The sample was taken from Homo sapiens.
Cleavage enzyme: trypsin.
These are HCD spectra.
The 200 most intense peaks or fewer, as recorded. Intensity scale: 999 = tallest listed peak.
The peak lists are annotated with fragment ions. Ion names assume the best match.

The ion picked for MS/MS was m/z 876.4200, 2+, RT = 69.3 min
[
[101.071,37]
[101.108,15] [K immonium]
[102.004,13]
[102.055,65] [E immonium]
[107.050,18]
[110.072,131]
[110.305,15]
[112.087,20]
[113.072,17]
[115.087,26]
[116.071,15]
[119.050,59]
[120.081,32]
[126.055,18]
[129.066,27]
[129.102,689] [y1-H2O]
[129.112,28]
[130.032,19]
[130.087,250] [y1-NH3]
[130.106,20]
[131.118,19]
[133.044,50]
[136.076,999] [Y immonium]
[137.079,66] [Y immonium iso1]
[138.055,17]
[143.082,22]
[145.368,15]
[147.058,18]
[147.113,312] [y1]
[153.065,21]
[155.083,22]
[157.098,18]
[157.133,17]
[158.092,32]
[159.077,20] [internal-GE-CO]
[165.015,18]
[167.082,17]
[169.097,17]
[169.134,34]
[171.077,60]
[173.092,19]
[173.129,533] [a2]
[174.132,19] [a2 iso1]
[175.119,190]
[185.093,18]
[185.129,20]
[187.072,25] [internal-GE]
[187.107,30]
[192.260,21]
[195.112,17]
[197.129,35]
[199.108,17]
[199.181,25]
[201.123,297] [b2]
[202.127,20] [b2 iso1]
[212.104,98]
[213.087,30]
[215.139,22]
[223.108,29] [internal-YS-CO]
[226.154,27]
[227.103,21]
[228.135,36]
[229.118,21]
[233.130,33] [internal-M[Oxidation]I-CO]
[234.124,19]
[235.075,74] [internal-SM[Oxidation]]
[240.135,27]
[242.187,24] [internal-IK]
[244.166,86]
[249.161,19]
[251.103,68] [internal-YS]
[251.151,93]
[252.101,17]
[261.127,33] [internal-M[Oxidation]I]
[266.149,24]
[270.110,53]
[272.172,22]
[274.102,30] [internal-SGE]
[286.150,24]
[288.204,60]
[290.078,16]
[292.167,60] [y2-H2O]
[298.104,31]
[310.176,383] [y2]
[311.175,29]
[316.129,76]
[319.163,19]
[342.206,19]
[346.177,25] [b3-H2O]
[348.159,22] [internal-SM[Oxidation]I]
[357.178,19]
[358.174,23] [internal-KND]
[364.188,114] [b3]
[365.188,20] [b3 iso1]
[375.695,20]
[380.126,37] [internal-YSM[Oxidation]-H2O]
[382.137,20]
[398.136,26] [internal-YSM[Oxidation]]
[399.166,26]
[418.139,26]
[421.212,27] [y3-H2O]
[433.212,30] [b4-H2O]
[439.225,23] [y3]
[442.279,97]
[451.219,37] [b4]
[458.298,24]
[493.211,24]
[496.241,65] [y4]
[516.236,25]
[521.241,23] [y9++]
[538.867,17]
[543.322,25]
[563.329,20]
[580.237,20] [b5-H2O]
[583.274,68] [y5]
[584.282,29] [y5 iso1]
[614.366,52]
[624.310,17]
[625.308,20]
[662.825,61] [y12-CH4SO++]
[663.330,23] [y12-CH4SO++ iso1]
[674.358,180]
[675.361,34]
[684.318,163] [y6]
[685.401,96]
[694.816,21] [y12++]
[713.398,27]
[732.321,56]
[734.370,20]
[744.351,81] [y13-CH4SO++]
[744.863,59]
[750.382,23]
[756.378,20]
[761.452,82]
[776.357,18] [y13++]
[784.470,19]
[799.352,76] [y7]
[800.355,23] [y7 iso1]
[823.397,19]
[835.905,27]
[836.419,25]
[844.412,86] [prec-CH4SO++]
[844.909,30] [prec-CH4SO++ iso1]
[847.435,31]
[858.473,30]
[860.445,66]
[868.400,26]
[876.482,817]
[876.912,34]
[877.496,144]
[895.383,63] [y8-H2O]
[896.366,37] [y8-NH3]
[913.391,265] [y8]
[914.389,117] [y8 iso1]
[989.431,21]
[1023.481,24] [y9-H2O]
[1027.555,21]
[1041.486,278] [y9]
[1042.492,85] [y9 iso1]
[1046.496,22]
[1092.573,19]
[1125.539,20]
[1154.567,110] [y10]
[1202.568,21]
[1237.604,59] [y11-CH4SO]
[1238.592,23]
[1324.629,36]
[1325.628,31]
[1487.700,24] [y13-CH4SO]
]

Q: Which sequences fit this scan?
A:
* SLYSM[Oxidation]IKNDTSGEYK: probable

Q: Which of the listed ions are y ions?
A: y1, y2, y3, y4, y5, y6, y7, y8, y9, y10, y12 and y13.

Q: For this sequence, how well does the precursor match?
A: By calculation the m/z is 876.4115, which means an error of +9.7 ppm.

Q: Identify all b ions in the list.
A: b2, b3 and b4.

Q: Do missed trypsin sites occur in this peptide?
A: Yes, 1: after K7.